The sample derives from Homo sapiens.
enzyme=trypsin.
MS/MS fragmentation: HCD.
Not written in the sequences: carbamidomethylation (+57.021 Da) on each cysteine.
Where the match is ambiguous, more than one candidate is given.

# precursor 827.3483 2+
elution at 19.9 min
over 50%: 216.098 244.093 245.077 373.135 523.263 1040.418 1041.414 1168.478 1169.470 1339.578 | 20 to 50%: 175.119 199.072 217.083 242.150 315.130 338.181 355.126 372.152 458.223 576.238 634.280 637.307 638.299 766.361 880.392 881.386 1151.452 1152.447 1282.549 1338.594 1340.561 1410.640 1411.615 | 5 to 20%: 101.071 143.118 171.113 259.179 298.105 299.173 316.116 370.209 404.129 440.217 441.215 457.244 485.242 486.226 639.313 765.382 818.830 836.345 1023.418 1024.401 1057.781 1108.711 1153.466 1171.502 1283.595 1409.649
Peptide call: NEAGLQCDQN(+0.98)GQYR
Probability: 80%
Other candidates: NEAGLQCDQ(+0.98)NGQYR 15%
Same sequence; the site is what is uncertain.
From protein: Thyroglobulin (TG, P01266)
Location: 1517-1530
Organism: Homo sapiens
Neutral mass: 1652.682 Da
Labelled peaks (first sequence): Imm-Q (101.07), internal GL-CO (143.12), internal GL (171.11), y1+ (175.12), a2+ (216.10), internal LQ (242.15), b2+ (244.09), b3-NH3+ (298.11), internal GLQ (299.17), b3+ (315.13), y2+ (338.18), b4-NH3+ (355.13), internal AGLQ (370.21), b4+ (372.15), a5+ (457.24), b5+ (485.24), y4+ (523.26), y9-H2O++ (576.24), y5+ (638.30), y6+ (766.36), prec-NH3++ (818.83), y7+ (881.39), y8+ (1041.41), y9-H2O+ (1151.45), y9-NH3+ (1152.45), y9+ (1169.47), y10+ (1282.55), y11+ (1339.58)